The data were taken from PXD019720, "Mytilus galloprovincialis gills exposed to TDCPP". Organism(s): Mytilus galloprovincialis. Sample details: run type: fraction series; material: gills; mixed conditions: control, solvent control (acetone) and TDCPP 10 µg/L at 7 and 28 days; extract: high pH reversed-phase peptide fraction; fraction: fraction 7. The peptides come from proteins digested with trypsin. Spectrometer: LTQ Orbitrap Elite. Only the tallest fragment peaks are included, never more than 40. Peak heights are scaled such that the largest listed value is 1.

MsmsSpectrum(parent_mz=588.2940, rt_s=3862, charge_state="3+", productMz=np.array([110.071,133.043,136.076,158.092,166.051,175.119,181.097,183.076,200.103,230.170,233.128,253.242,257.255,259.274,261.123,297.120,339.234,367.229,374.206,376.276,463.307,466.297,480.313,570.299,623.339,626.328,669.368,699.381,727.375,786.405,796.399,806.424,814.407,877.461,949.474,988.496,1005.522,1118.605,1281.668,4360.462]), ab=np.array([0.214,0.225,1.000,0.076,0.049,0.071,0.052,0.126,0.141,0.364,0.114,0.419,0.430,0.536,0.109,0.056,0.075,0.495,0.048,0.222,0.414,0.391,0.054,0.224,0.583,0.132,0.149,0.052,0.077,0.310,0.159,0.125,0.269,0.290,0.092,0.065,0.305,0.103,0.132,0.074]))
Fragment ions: y1 at 376.276; y2 at 463.307; y3 at 623.339; y4 at 786.405; b1 at 367.229; b2 at 466.297; b3 at 626.328; b4 at 727.375; b5 at 814.407; b5-H2O at 796.399; a1 at 339.234; a4 at 699.381; Imm-H at 110.071; Imm-C(cam) at 133.043; Imm-Y at 136.076; intact tag at 230.170
Top candidate: (+229.16)-HVC(+57.02)TSYYC(+57.02)SK(+229.16) [high, 99%]
Formula: C71[13C]8H121N17[15N]2O22S2; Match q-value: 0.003; Order taken from the database: none